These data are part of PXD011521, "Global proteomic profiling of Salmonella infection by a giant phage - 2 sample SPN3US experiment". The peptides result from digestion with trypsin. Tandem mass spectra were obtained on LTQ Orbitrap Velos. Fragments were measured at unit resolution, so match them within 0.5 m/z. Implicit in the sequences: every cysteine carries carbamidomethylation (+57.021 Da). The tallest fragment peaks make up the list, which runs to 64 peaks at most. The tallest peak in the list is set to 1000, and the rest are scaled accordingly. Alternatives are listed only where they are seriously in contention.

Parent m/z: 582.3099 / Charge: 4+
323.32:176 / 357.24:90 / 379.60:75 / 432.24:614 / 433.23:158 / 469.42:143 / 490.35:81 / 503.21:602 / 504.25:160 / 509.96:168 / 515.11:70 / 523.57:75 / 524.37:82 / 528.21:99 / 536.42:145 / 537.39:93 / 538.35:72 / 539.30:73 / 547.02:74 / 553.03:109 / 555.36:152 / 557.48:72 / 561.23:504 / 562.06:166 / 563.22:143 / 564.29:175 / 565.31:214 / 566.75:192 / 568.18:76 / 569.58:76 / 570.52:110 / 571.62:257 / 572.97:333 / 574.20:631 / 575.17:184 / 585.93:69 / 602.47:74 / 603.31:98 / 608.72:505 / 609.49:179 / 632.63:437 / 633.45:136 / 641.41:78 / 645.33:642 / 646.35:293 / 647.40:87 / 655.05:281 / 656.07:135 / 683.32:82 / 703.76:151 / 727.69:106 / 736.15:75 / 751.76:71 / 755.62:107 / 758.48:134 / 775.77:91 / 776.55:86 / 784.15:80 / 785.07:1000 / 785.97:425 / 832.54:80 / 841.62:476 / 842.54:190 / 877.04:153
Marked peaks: {"323.32": "y7(2+)", "379.60": "y8(2+)", "432.24": "y4", "503.21": "y5", "504.25": "y5 M+1", "509.96": "y10(2+)", "574.20": "y6", "575.17": "y6 M+1", "608.72": "b16(3+)", "632.63": "b17(3+)", "645.33": "y7", "646.35": "y7 M+1", "655.05": "b11(2+)", "758.48": "y8", "785.07": "b13(2+)", "841.62": "b14(2+)", "877.04": "b15(2+)"}
Leading candidate: EHALFM(ox)HLTLVPYLAAAGEVK
Estimated confidence: fairly high
Modified residues: oxidation on M6 | Formula: C108H168N26O29S | Theoretical neutral mass: 2325.2191 Da | Precursor error: -3.7 ppm | Explained intensity: 51% | Bond coverage: 6 of 20 | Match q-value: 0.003 | Observed mass: 2325.210 Da | Stretches of unproven order: E1-V11, P12-Y13, G18-K21